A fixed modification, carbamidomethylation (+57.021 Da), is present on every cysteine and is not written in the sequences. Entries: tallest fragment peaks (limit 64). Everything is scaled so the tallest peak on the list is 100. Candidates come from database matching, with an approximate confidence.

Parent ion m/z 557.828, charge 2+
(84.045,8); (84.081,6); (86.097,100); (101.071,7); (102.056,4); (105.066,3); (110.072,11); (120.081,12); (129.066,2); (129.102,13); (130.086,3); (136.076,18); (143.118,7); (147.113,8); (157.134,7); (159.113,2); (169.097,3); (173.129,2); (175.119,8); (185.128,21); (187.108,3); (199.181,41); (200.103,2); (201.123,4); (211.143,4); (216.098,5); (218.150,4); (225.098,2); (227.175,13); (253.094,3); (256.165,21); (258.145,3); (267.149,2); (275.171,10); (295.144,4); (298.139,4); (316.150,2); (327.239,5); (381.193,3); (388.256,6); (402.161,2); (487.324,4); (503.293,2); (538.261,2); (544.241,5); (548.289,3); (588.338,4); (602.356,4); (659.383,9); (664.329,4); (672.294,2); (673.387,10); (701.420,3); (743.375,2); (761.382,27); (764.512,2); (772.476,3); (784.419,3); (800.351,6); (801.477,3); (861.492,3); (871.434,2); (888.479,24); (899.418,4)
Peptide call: LLSQADVLGAK (near certain)
Mods: none
Monoisotopic mass: 1113.6394 Da
Intensity explained: 54%
Residues the ladder does not order: S3-Q4
Peaks accounted for:
86.097,immonium L/I
199.181,a2
888.479,y9
129.102,y1-H2O
227.175,b2
275.171,y3
673.387,y7
84.045,immonium Q-NH3
147.113,y1
101.071,immonium Q
84.081,immonium K-NH3
388.256,y4
216.098,int SQ
487.324,y5
201.123,y2-NH3
218.150,y2
602.356,y6
130.086,y1-NH3
258.145,y3-NH3
784.419,y8-NH3
402.161,int SQAD
200.103,int QA
129.066,int GA
Probable co-eluting peptide: DAVRDDQVIGVVTQR, 3+, precursor 557.63. Ions: y1 175.119, y4 503.293, y6 659.383, b6 672.294, b7 800.351, b8 899.418

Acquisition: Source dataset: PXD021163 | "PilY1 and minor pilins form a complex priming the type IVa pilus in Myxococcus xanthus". The sample was obtained from Myxococcus xanthus DK 1622. Sample conditions: strain: DK1622 derivative. For digestion, trypsin was used. The peptides were measured on Q Exactive.